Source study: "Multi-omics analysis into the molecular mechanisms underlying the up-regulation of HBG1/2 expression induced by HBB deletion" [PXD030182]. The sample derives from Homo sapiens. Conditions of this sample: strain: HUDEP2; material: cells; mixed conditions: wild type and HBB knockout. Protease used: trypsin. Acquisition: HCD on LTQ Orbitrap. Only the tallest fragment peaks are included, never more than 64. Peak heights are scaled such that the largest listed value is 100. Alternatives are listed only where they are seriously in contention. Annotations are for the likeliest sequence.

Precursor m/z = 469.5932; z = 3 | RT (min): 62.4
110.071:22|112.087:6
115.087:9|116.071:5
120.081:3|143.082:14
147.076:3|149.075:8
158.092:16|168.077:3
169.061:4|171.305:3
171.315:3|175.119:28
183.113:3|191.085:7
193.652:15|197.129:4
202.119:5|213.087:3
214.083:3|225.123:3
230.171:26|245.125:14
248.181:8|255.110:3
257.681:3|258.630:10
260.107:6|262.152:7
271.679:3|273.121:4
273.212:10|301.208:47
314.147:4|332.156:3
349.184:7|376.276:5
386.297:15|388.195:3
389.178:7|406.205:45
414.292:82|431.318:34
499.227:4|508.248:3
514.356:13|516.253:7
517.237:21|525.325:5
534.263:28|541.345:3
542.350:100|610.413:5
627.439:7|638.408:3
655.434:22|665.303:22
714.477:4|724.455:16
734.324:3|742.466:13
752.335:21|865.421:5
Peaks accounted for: y1 = 175.12 | y2 = 262.15 | y3 = 349.18 | y4 = 406.21 | y5 = 534.26 | y6 = 665.30 | y7 = 752.34 | y8 = 865.42 | b1 = 301.21 | b2 = 414.29 | b3 = 542.35 | b4 = 655.43 | b5 = 742.47 | y1-NH3 = 158.09 | y2-NH3 = 245.13 | y3-NH3 = 332.16 | y4-H2O = 388.20 | y4-NH3 = 389.18 | y5-H2O = 516.25 | y5-NH3 = 517.24 | y5-H2O^2 = 258.63 | y7-H2O = 734.32 | b3-NH3 = 525.33 | b4-NH3 = 638.41 | b5-H2O = 724.46 | a1 = 273.21 | a2 = 386.30 | a3 = 514.36 | a4 = 627.44 | int(QGS-H2O) = 255.11 | int(MQ) = 260.11 | int(QGS) = 273.12 | immonium R-NH3 = 112.09 | intact tag = 230.17
Call: (tmt)-AIQLSMQGSSR [confident]
Mods: a TMT 6/10/11-plex tag on the N-terminus
Chemical formula: C55[13C]4H104N17[15N]O19S
Theoretical neutral mass: 1405.7550 Da
Source protein: Ataxin-3 (ATXN3, P54252)
Location: 252-262
Organism: Homo sapiens
Neutral mass: 1405.758 Da
Order taken from the database: none